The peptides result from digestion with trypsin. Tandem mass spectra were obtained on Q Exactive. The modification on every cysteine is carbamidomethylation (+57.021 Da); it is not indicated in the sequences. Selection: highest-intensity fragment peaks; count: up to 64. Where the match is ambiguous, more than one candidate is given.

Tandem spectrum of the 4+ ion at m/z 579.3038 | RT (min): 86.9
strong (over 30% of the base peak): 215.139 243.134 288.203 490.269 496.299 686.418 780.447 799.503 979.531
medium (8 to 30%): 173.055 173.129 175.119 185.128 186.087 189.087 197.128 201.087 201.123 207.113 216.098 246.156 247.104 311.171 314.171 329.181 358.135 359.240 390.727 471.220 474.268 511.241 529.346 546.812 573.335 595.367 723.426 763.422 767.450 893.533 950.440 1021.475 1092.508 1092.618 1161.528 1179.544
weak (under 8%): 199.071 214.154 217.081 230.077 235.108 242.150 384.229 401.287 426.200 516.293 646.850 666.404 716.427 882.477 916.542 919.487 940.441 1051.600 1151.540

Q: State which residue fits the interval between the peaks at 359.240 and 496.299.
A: The match is histidine (H): gap 137.059, residue mass 137.059.

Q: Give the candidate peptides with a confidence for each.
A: LESFEDRPFAAASIGQVHLAR
Confidence in the match: very high
Next best: none

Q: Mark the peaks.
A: 780.447 y7 | 215.139 a2 | 243.134 b2 | 496.299 y4 | 175.119 y1 | 893.533 y8 | 723.426 y6 | 595.367 y5 | 359.240 y3 | 329.181 int. ASIG | 246.156 y2 | 763.422 y7-NH3 | 390.727 y7 2+ | 1051.600 y10 | 919.487 y17 2+